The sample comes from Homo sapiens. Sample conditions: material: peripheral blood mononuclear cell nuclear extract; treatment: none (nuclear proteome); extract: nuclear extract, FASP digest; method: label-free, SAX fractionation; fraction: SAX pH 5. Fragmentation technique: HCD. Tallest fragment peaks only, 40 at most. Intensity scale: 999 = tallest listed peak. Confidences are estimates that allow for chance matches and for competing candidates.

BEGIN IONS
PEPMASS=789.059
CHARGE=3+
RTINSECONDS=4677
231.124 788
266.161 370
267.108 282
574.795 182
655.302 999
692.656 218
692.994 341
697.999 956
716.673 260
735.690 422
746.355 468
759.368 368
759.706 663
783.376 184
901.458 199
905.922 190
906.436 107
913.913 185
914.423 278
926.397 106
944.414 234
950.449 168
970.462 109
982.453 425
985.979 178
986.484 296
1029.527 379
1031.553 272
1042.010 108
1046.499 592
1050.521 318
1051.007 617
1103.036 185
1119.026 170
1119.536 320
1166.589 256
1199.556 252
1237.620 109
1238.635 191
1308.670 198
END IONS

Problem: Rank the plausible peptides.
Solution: KHEAFESDLAAHQDRVEQIAA
Match confidence: 99%

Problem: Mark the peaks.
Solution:
* 266.161 = b2
* 574.795 = y10-H2O++
* 746.355 = y20+++
* 783.376 = p-NH3+++
* 901.458 = y8
* 926.397 = b8-H2O
* 944.414 = b8
* 950.449 = y17++
* 982.453 = b17++
* 985.979 = y18++
* 986.484 = y18++ isotope
* 1029.527 = y9
* 1042.010 = y19-NH3++
* 1046.499 = b18++
* 1050.521 = y19++
* 1103.036 = b19++
* 1119.026 = y20++
* 1119.536 = y20++ isotope
* 1166.589 = y10
* 1199.556 = b11
* 1237.620 = y11
* 1308.670 = y12